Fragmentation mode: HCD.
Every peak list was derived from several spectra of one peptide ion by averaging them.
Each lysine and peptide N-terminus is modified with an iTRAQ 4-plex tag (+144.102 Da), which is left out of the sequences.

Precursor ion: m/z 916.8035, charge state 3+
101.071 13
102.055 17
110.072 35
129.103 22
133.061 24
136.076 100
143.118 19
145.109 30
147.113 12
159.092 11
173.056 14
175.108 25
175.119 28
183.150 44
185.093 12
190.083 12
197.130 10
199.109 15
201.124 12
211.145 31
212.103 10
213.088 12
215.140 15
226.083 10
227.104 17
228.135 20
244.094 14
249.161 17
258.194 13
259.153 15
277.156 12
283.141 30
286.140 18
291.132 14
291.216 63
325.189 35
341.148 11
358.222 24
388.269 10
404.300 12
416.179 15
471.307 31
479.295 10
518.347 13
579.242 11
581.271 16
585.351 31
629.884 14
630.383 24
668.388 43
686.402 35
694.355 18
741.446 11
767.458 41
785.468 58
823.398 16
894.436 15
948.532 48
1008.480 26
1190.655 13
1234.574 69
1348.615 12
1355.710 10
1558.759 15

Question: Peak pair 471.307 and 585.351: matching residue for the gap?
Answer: Difference 114.044, in line with asparagine (N) (residue mass 114.043).

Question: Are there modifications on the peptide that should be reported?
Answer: Nope.

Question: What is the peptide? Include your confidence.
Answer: NVINTVYIEPLNPENAEINYER (prob. 0.99)

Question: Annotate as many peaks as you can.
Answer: 102.055 is imm. E | 136.076 is imm. Y | 145.109 is whole tag | 175.119 is y_1 | 183.150 is internal PL-CO | 199.109 is internal EP-CO | 201.124 is internal TV | 211.145 is internal PL | 212.103 is internal NP | 226.083 is internal EN-H2O | 227.104 is internal EP | 228.135 is internal IN | 244.094 is internal EN | 249.161 is internal YI-CO | 259.153 is b_1 | 277.156 is internal YI | 325.189 is internal PLN | 341.148 is internal NPE | 358.222 is b_2 | 471.307 is b_3 | 581.271 is y_4 | 585.351 is b_4 | 668.388 is b_5-H2O | 686.402 is b_5 | 694.355 is y_5 | 767.458 is b_6-H2O | 785.468 is b_6 | 823.398 is y_6 | 894.436 is y_7 | 948.532 is b_7 | 1008.480 is y_8 | 1190.655 is b_9 | 1234.574 is y_10 | 1348.615 is y_11 | 1558.759 is y_13

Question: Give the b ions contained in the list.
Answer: b1, b2, b3, b4, b5, b6, b7 and b9.

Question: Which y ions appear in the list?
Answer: y1, y4, y5, y6, y7, y8, y10, y11 and y13.

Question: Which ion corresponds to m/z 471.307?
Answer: m/z 471.307 corresponds to b_3, i.e. the first 3 residues (NVI), charge 1+.